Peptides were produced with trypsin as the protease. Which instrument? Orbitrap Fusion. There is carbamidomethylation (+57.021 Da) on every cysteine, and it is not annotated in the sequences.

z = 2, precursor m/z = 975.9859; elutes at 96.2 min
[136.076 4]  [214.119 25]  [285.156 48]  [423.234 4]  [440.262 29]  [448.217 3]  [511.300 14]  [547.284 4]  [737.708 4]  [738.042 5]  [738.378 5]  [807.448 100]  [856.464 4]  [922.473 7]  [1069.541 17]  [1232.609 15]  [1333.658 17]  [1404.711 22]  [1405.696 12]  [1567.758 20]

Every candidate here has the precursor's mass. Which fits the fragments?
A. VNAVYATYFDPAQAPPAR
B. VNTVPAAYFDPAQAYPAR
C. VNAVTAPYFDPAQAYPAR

A (VNAVYATYFDPAQAPPAR).

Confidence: near certain
Interpreted peaks: 807.448 y8+, 285.156 b3+, 440.262 y4+, 214.119 b2+, 1567.758 y14+, 1069.541 y10+, 1333.658 y12+, 1232.609 y11+, 511.300 y5+, 922.473 y9+, 136.076 immonium Y, 547.284 b5+, 423.234 y4-NH3+, 448.217 NAVY internal